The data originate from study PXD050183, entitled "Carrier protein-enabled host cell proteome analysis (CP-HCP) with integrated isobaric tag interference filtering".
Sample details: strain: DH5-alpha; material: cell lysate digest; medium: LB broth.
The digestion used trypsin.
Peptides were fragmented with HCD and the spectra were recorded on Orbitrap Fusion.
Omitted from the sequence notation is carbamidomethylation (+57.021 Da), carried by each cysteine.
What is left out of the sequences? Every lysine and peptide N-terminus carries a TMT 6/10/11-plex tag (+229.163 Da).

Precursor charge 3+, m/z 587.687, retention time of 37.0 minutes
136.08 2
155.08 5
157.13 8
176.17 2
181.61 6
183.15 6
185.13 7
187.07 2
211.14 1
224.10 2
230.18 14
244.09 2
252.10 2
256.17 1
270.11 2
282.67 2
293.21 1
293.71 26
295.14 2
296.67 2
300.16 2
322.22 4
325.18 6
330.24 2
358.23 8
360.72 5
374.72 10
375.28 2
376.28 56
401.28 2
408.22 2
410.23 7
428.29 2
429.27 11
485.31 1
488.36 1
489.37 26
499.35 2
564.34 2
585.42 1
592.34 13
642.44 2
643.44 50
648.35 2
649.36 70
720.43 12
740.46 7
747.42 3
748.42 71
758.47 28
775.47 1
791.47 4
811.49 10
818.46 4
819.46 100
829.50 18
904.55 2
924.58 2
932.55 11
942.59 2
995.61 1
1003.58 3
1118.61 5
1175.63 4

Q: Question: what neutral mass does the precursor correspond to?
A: Evaluating 3 × (m/z − 1.00728) gives 1760.039 Da.

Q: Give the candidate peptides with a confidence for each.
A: {"QAYGVAIADGPLK": "99%"}

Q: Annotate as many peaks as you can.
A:
m/z 819.46: b6+
m/z 748.42: b5+
m/z 649.36: b4+
m/z 376.28: y1+
m/z 643.44: y4+
m/z 758.47: y5+
m/z 293.71: y3++
m/z 489.37: y2+
m/z 829.50: y6+
m/z 592.34: b3+
m/z 720.43: a5+
m/z 429.27: b2+
m/z 932.55: b7+
m/z 811.49: y6-H2O+
m/z 358.23: b1+
m/z 157.13: int AI-CO
m/z 740.46: y5-H2O+
m/z 185.13: int AI
m/z 183.15: int PL-CO
m/z 1118.61: b9+
m/z 155.08: int GP
m/z 791.47: a6+
m/z 322.22: y4++
m/z 1175.63: b10+
m/z 1003.58: b8+
m/z 330.24: a1+
m/z 244.09: int ADG
m/z 187.07: int AD
m/z 942.59: y7+
m/z 564.34: a3+
m/z 401.28: a2+
m/z 300.16: int IAD
m/z 270.11: int DGP
m/z 904.55: a7+
m/z 924.58: y7-H2O+
m/z 136.08: imm(Y)
m/z 211.14: int PL
m/z 995.61: y8-H2O+
m/z 256.17: int AIA

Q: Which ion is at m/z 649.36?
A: The ion b4+ gives the peak at m/z 649.36; it corresponds to the first 4 residues (QAYG), charge 1+.

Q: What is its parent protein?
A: Thiol peroxidase (tpx, P0A864), residues 116 to 128.

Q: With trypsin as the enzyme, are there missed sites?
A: Count: 0.

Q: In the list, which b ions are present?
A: b1, b2, b3, b4, b5, b6, b7, b8, b9 and b10.